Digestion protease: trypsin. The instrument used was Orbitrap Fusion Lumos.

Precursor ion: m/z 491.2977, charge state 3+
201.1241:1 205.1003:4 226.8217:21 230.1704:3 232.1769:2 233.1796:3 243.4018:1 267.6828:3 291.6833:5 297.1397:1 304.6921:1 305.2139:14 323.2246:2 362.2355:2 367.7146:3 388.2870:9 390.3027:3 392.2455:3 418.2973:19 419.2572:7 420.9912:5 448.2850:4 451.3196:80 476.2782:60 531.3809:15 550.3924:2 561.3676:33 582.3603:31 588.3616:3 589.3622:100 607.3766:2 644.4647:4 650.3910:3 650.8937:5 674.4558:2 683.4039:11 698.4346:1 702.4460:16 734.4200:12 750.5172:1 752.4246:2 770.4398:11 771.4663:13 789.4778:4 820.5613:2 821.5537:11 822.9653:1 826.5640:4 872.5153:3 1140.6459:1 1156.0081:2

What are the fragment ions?
451.32	y1+ +K(+304.21)
582.36	y2+ +M
291.68	y2++
683.40	y3+ +T
770.44	y4+ +S
362.24	b1+ +(+304.21)-G
419.26	b2+ +G
476.28	b3+ +G
589.36	b4+ +I
702.45	b5+ +L
789.48	b6+ +S
752.42	y4-H2O+
771.47	b6-H2O+
872.52	b7-H2O+
448.29	a3+
561.37	a4+
674.46	a5+
201.12	int LS
305.21	whole tag

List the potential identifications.
(+304.21)-GGGILSTMK(+304.21)
Estimated confidence: 99%

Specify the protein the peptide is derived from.
Imidazolonepropionase (hutI, Q6MJP9), residues 120 to 128.

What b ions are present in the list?
b1, b2, b3, b4, b5 and b6.

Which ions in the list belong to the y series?
y1, y2, y3 and y4.

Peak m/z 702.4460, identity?
Assignment for m/z 702.4460: b5+, i.e. the first 5 residues (GGGIL), charge 1+.